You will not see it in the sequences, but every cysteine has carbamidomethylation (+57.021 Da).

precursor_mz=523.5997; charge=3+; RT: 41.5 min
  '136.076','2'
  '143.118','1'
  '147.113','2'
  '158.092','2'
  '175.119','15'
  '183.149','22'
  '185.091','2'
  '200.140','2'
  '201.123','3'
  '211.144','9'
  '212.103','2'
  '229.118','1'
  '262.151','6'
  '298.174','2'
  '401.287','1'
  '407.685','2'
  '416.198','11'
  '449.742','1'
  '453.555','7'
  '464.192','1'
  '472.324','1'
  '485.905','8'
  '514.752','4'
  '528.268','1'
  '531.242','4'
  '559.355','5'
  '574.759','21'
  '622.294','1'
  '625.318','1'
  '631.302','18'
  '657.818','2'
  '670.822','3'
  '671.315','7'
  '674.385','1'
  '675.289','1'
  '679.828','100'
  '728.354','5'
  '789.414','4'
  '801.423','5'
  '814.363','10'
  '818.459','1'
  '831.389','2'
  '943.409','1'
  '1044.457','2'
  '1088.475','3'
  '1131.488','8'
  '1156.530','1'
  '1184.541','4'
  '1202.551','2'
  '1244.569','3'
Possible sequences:
#1 LPPLSTEPNRCER: 99%
Calculated mass: 1567.7777 Da
Precursor error: -0.3 ppm
Bonds covered: 8 of 12
Protein match: Thylakoid lumenal 17.4 kDa protein, chloroplastic (KK1_003971, A0A151SSI1)
Location: 84-96
Taxon: Cajanus cajan
Precursor neutral mass: 1567.777 Da
Order not fixed by the main ion series: T6-E7, P8-R10, C11-E12
Explained peaks:
y_1-NH3: 158.09
y_1: 175.12
a_2: 183.15
internal LS: 201.12
b_2: 211.14
internal PN: 212.10
internal PLS: 298.17
y_6-NH3++: 407.69
y_6++: 416.20
y_11+++: 453.56
y_3: 464.19
y_12+++: 485.91
internal PLSTE: 528.27
y_8++: 531.24
y_9++: 574.76
y_10-H2O++: 622.29
internal PPLSTE: 625.32
y_10++: 631.30
y_11-H2O++: 670.82
y_11-NH3++: 671.32
y_11++: 679.83
y_12++: 728.35
y_6-NH3: 814.36
y_6: 831.39
y_7-NH3: 943.41
y_8-NH3: 1044.46
y_9-NH3: 1131.49
y_10-NH3: 1244.57

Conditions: This sample is of Cajanus cajan origin. Conditions of this sample: material: leaf. Protease: trypsin. MS used: Q Exactive HF.